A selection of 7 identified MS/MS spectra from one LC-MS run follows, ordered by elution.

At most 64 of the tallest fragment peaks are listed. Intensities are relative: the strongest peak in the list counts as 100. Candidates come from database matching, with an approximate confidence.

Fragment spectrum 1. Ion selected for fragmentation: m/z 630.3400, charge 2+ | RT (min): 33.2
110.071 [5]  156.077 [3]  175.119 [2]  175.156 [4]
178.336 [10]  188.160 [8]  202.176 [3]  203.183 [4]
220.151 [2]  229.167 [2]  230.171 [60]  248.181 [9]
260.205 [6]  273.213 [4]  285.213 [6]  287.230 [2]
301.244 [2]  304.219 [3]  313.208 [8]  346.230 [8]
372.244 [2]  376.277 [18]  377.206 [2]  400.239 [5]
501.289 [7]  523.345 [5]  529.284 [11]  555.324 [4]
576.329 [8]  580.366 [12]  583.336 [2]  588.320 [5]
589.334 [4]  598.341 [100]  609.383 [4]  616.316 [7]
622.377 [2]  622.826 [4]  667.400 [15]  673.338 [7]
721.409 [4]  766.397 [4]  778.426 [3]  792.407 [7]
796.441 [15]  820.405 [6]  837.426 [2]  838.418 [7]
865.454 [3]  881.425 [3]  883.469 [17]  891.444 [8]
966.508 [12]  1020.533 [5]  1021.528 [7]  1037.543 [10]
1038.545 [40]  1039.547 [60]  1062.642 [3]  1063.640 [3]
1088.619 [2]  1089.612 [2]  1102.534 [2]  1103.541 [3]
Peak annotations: y1 (376.277), y2 (523.345), y3 (580.366), y4 (667.400), y5 (796.441), y6 (883.469), b1 (377.206), y5-H2O (778.426), y6-H2O (865.454), b2-CH4SO (400.239), b3-CH4SO (529.284), b4-CH4SO (616.316), b5-CH4SO (673.338), b6-CH4SO (820.405), p-CH4SO²⁺ (598.341), tag ion (230.171)
Candidate: [+229.1629]-M[+15.9949]SESGFK[+229.1629], probability 0.90

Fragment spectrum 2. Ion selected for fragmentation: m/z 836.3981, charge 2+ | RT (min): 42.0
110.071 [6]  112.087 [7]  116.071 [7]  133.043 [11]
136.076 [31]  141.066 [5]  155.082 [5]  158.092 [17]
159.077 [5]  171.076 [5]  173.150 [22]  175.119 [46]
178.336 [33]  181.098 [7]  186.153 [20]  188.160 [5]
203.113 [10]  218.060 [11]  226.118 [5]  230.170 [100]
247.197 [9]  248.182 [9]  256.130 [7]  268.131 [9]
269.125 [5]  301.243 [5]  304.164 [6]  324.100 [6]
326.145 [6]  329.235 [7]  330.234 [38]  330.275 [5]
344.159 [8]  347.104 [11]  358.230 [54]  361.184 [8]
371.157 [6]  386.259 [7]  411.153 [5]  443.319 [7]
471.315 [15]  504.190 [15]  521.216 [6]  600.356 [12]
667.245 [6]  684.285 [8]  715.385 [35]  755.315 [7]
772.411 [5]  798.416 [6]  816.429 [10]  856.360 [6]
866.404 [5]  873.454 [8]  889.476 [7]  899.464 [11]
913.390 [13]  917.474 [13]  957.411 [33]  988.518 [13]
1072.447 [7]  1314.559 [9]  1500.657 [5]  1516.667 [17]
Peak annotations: y1 (175.119), y2 (304.164), y3 (361.184), y4 (521.216), y5 (684.285), y6 (755.315), y7 (856.360), y8 (957.411), y9 (1072.447), y11 (1314.559), b1 (358.230), b2 (471.315), b3 (600.356), b4 (715.385), b5 (816.429), b6 (917.474), b7 (988.518), y1-NH3 (158.092), y3-NH3 (344.159), y4-NH3 (504.190), y5-NH3 (667.245), b5-H2O (798.416), b6-H2O (899.464), a1 (330.234), a2 (443.319), int C[+57.0215]G (218.060), int YC[+57.0215] (324.100), int C[+57.0215]GE (347.104), imm R-NH3 (112.087), imm C(cam) (133.043), imm Y (136.076), tag ion (230.170)
Candidate: [+229.1629]-QLEDTTAYC[+57.0215]GER, probability 0.99

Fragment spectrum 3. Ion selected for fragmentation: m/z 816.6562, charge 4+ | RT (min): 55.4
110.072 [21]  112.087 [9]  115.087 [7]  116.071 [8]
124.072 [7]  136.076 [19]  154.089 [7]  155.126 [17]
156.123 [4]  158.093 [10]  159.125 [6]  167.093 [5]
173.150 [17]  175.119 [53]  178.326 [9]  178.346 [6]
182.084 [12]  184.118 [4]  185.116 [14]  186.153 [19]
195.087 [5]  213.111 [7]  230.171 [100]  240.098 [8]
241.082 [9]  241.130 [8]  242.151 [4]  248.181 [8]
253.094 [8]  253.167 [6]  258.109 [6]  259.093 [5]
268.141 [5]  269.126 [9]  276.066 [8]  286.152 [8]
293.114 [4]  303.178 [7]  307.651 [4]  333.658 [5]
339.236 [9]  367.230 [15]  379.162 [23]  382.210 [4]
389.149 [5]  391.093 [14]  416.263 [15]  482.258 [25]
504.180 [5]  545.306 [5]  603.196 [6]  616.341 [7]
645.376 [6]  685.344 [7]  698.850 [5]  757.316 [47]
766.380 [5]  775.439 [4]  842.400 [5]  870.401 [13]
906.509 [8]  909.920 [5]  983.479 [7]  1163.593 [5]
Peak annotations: y1 (175.119), y2 (303.178), y3 (416.263), y4 (545.306), y5 (616.341), b1 (367.230), b1²⁺ (184.118), b2 (482.258), b4 (757.316), b4²⁺ (379.162), b5 (870.401), b6 (983.479), b9²⁺ (698.850), y1-NH3 (158.093), y2-NH3 (286.152), a1 (339.236), a5 (842.400), int EQ-H2O (240.098), int EE-H2O (241.082), int LQ (242.151), int EQ (258.109), int EE (259.093), int DC[+57.0215] (276.066), int YE (293.114), int C[+57.0215]DL (389.149), int DC[+57.0215]D (391.093), int DC[+57.0215]DL (504.180), int ESK[+229.1629]A (645.376), imm H (110.072), imm R-NH3 (112.087), imm Y (136.076), tag ion (230.171)
Candidate: [+229.1629]-HDC[+57.0215]DLLREQYEEEQESK[+229.1629]AELQR, probability 0.99

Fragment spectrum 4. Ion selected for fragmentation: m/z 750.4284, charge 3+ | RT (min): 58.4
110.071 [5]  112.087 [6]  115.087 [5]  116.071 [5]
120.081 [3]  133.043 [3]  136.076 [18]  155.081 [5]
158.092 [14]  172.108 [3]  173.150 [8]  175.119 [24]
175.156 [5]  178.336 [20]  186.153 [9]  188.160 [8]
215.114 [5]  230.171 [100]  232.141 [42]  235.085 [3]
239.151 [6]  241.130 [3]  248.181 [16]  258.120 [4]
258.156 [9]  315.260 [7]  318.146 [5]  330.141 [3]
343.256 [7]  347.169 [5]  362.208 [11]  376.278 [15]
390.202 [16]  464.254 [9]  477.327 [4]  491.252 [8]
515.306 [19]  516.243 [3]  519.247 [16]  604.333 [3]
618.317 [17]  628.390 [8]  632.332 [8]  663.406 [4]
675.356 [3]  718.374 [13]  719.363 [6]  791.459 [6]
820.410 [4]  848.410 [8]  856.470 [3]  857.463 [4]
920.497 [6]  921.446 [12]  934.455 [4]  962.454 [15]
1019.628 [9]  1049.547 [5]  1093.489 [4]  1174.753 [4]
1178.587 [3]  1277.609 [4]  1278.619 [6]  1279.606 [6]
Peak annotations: y1 (376.278), y2 (477.327), y3 (663.406), y6 (1174.753), b1 (390.202), b2 (519.247), b3 (632.332), b4 (719.363), b5 (848.410), b6 (962.454), a1 (362.208), a2 (491.252), a3 (604.333), a5 (820.410), a6 (934.455), imm C(cam) (133.043), tag ion (230.171)
Candidate: [+229.1629]-C[+57.0215]EISENIPGK[+229.1629]WTK[+229.1629], probability 0.99
Apparently also in the isolation window: [+229.1629]-LGDLYEEEM[+15.9949]R, 2+, precursor 750.37. Ions: y1 (175.119), b3 (515.306), b4 (628.390), b5 (791.459), b6 (920.497), b7 (1049.547), b8 (1178.587)

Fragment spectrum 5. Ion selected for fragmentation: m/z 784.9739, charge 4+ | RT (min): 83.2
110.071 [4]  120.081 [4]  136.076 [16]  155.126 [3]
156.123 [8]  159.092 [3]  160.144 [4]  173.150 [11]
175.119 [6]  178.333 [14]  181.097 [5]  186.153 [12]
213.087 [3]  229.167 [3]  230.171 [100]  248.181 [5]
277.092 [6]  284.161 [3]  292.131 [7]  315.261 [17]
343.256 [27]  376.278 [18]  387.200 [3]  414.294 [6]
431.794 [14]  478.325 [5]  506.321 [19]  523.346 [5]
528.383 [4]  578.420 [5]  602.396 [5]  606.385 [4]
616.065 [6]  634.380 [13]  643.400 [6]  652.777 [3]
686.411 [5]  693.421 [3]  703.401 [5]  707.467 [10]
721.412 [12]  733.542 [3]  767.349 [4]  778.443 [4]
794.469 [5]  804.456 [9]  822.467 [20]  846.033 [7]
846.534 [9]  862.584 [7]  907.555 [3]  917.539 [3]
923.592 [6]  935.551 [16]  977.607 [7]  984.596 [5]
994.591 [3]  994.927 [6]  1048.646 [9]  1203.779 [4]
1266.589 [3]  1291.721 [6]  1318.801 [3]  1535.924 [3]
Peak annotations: y1 (376.278), y2 (733.542), y3 (862.584), y3²⁺ (431.794), y4 (977.607), y6 (1203.779), y6²⁺ (602.396), y7 (1318.801), y10²⁺ (923.592), y10³⁺ (616.065), b1 (343.256), b2 (506.321), b3 (634.380), b4 (721.412), b5 (822.467), b6 (935.551), b9 (1291.721), b4-H2O (703.401), b5-H2O (804.456), b6-H2O (917.539), a1 (315.261), a2 (478.325), a3 (606.385), a4 (693.421), a5 (794.469), a6 (907.555), int YQ (292.131), int DGLK[+229.1629] (643.400), imm Y (136.076), tag ion (230.171)
Candidate: [+229.1629]-LYQSTLLQDGLK[+229.1629]DLLDEK[+229.1629]K[+229.1629], probability 0.99

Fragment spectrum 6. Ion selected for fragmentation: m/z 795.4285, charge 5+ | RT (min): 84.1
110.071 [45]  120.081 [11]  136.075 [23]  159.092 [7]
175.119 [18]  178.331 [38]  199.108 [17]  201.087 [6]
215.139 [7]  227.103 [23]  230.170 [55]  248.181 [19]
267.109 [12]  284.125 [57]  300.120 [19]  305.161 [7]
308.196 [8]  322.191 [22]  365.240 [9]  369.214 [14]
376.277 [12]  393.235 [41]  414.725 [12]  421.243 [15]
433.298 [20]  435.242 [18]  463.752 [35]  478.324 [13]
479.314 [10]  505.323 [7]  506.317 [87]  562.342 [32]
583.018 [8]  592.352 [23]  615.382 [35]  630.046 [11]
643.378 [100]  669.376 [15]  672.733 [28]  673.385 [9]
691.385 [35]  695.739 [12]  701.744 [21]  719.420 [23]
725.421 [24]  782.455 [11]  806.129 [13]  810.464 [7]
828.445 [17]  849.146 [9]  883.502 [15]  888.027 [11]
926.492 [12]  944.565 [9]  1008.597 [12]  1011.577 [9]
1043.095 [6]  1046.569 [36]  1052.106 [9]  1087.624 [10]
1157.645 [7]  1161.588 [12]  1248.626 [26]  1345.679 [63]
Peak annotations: y1 (376.277), y2 (433.298), y3 (562.342), y4 (691.385), y5 (828.445), y5²⁺ (414.725), b4²⁺ (479.314), b9²⁺ (888.027), b9³⁺ (592.352), b10²⁺ (944.565), b10³⁺ (630.046), b11²⁺ (1008.597), b11³⁺ (672.733), b12²⁺ (1052.106), b12³⁺ (701.744), b13²⁺ (1087.624), b13³⁺ (725.421), b15³⁺ (806.129), b16³⁺ (849.146), b5-NH3²⁺ (506.317), imm H (110.071), tag ion (230.170)
Candidate: [+229.1629]-K[+229.1629]QLEAEK[+229.1629]MELQSALEEAEASLEHEEGK[+229.1629], probability 0.90
Apparently also in the isolation window: [+229.1629]-YLHPEGLPSDYTISFLFR, 3+, precursor 795.42. Ions: y1 (175.119), y2 (322.191), b3 (643.378), y5 (669.376), y6 (782.455), y7 (883.502), b6 (926.492), y8 (1046.569), y10 (1248.626), y11 (1345.679)

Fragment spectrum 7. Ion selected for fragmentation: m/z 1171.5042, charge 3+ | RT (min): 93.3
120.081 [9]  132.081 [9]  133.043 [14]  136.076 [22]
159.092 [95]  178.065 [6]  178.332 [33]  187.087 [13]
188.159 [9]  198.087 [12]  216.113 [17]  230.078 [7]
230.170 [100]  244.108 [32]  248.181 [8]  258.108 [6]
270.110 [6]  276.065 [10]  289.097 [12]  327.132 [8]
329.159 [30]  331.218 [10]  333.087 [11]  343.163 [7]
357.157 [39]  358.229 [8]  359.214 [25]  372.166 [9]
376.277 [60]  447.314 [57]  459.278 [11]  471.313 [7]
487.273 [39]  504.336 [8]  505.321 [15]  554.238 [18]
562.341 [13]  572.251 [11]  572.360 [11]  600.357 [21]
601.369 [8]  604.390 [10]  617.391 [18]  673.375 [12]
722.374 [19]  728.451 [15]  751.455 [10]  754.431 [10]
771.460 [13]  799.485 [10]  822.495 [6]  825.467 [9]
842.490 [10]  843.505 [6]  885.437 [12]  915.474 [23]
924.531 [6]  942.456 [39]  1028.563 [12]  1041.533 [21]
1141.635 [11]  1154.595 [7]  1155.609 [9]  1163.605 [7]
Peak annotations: y1 (376.277), y2 (447.314), y3 (562.341), y4 (722.374), y5 (885.437), y6 (942.456), y7 (1041.533), b3 (357.157), b5 (572.251), b5-H2O (554.238), a3 (329.159), int C[+57.0215]DG (333.087), int DNL (343.163), int GWQ (372.166), imm C(cam) (133.043), imm Y (136.076), imm W (159.092), tag ion (230.170)
Candidate: [+42.0106]-AGWQSYVDNLMC[+57.0215]DGC[+57.0215]C[+57.0215]QEAAIVGYC[+57.0215]DAK[+229.1629], probability 0.90

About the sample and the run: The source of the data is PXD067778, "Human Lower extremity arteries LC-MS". The biological material was derived from Homo sapiens. Lower extremity artery tissue from amputations; proteins digested and TMT6-labelled, pooled, analysed by LC-MS/MS on a TripleTOF 5600 with a 95 min gradient, two repeat injections. The sample: material: lower extremity artery. Digest: trypsin. Acquisition: HCD on TripleTOF 5600.